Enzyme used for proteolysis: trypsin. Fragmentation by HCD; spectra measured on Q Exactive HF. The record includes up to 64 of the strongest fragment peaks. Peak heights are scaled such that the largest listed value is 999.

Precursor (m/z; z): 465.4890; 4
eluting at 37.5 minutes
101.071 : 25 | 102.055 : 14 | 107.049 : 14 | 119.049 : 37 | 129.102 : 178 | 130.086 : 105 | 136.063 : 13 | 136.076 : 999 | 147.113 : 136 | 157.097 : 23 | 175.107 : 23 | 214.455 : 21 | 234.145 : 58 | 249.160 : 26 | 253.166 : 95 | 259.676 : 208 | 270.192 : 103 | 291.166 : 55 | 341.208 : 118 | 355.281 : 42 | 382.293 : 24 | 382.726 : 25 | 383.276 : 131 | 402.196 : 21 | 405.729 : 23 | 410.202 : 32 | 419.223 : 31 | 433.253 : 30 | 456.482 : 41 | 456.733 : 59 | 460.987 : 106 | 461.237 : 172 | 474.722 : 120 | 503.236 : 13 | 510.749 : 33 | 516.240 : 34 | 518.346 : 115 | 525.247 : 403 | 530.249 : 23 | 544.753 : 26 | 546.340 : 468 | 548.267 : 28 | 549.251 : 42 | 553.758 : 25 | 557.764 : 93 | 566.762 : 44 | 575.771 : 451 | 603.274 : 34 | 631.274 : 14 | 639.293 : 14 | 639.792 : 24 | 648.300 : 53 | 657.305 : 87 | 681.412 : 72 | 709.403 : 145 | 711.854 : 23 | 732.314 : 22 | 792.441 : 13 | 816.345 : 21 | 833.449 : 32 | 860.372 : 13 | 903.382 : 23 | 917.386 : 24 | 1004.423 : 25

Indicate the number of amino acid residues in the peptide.
A total of 15 residues.

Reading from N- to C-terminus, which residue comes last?
Lysine, i.e. K.

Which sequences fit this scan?
LRIYYTTERDEQGSK
Chance of being right: 0.99

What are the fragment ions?
147.113 y1, 234.145 y2, 291.166 y3, 419.223 y4, 548.267 y5, 410.202 y7^2+, 474.722 y8^2+, 525.247 y9^2+, 575.771 y10^2+, 657.305 y11^2+, 270.192 b2, 383.276 b3, 546.340 b4, 709.403 b5, 405.729 b6^2+, 129.102 y1-H2O, 130.086 y1-NH3, 402.196 y4-NH3, 516.240 y9-H2O^2+, 566.762 y10-H2O^2+, 648.300 y11-H2O^2+, 253.166 b2-NH3, 792.441 b6-H2O, 711.854 b11-H2O^2+, 355.281 a3, 518.346 a4, 681.412 a5, 460.987 parent-H2O^4+, 433.253 int(RIY), 101.071 imm Q, 102.055 imm E, 136.076 imm Y, 461.237 parent-H2O^4+ M+1